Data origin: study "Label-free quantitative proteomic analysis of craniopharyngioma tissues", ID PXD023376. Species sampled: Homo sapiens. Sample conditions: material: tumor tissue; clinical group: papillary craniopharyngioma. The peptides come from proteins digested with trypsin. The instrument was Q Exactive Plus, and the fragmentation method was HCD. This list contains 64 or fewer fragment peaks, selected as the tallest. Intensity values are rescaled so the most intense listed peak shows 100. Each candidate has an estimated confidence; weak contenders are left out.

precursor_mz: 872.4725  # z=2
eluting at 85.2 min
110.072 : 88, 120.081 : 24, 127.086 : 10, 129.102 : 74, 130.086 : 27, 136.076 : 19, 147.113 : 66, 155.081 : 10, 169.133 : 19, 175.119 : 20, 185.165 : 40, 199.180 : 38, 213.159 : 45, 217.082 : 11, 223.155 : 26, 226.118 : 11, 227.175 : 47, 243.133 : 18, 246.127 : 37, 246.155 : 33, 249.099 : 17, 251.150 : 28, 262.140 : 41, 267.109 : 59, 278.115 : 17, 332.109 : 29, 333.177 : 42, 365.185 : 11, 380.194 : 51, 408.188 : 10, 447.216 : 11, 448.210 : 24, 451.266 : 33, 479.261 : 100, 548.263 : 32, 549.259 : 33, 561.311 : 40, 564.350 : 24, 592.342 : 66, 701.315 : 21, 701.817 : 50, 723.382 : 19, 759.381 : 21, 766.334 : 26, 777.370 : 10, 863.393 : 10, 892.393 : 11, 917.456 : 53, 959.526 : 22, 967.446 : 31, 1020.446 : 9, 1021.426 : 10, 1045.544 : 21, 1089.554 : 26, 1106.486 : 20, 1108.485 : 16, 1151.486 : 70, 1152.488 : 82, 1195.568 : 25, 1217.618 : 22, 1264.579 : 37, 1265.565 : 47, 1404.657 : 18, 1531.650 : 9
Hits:
  LIIEETKPC[Carbamidomethyl]VPVSMK (confidence 90%)
Modified residues: carbamidomethylation on C9
Molecular formula: C77H134N18O23S2
Monoisotopic mass: 1742.9311 Da
Precursor error: -0.4 ppm
Explained intensity: 20%
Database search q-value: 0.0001
Species: Homo sapiens
Observed mass: 1742.930 Da
Order taken from the database: I3-T6, P8-V10, P11-V12, S13-M14
Matched peaks: [(147.113, "y1"), (365.185, "y3"), (561.311, "y5"), (917.456, "y8"), (1045.544, "y9"), (759.381, "y13(2+)"), (227.175, "b2"), (129.102, "y1-18"), (130.086, "y1-17"), (199.180, "a2")]